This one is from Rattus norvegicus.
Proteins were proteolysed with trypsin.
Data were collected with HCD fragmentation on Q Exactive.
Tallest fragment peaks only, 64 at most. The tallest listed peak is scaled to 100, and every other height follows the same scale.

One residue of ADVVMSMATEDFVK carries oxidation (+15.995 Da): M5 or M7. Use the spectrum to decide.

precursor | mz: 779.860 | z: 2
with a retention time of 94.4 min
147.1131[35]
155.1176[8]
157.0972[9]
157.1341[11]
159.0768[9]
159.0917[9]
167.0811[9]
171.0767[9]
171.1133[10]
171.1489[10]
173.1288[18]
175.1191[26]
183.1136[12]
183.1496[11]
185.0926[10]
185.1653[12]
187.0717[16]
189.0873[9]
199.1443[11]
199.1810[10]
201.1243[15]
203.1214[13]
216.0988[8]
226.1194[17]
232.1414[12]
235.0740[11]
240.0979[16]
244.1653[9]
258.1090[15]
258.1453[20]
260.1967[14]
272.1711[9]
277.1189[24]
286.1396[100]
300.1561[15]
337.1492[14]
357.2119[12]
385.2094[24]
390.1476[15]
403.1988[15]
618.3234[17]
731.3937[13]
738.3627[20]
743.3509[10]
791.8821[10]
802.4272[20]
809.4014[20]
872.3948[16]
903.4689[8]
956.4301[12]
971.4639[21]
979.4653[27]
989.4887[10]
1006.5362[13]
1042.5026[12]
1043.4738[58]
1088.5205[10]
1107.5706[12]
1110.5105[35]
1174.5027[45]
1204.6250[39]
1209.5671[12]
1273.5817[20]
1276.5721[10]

M7 is the site: ADVVMSM(ox)ATEDFVK. The fragment evidence, y8 at 956.4301 and y9 at 1043.4738, agrees with M7 but not with M5.

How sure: 99%
Labelled peaks:
- 147.1131: y1
- 159.0768: a2
- 187.0717: b2
- 258.1453: a3
- 286.1396: b3
- 357.2119: a4
- 385.2094: b4
- 738.3627: y6
- 809.4014: y7
- 956.4301: y8
- 1043.4738: y9
- 1110.5105: y10-CH4SO
- 1174.5027: y10
- 1273.5817: y11